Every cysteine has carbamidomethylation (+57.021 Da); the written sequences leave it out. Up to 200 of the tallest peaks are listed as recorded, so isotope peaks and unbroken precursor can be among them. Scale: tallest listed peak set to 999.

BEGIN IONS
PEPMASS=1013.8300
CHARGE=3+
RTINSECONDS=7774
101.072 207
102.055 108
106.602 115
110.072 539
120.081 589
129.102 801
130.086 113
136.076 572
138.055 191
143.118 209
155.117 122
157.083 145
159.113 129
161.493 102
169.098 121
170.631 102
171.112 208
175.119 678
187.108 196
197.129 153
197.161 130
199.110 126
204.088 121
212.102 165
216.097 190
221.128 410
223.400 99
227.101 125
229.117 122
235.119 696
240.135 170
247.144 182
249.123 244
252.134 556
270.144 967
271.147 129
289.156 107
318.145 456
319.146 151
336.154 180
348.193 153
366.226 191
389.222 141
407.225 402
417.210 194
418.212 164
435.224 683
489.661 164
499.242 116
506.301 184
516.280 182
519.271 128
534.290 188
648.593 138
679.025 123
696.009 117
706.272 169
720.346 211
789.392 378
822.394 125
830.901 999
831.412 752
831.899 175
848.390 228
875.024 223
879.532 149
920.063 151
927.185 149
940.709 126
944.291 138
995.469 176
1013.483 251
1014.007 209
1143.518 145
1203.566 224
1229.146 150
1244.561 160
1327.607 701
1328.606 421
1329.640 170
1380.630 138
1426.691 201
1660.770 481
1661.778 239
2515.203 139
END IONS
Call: VSTFVVSTVNTQDPHVNAFFQECQKR picked at isotope +1
How sure: high
Modified residues: only the fixed ones | Protein match: Dedicator of cytokinesis protein 10 (DOCK10, Q96BY6) | Measured neutral mass: 3038.468 Da (M+1 peak)
Fragment assignments:
y13^2: 830.901
b3-H2O: 270.144
y10: 1327.607
int(PH): 235.119
b4: 435.224
y1: 175.119
immonium F: 120.081
immonium H: 110.072
y13: 1660.770
int(STF-H2O): 318.145
y10 isotope: 1328.606
int(TF-CO): 221.128
a4: 407.225
int(TF): 249.123
y13 isotope: 1661.778
y6: 848.390
y20^2: 1203.566
y5: 720.346
immonium Q: 101.072
y11: 1426.691
b2: 187.108
b4-H2O: 417.210
int(NT): 216.097
b5: 534.290
b5-H2O: 516.280
int(FV): 247.144
int(STF): 336.154
y7: 995.469
y21-NH3^2: 1244.561
int(TFV): 348.193
int(STF-H2O) isotope: 319.146
a2: 159.113
b3-H2O isotope: 271.147
y13-NH3^2: 822.394
b2-H2O: 169.098
immonium E: 102.055

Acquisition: Sampled organism(s): Homo sapiens. Sample conditions: material: peripheral blood mononuclear cells; treatment: inflammatory stimulation plus dexamethasone; extract: nuclear proteins; method: Q Exactive LC-MS/MS. Proteins were cut into peptides with trypsin. The peptide ions were fragmented by HCD.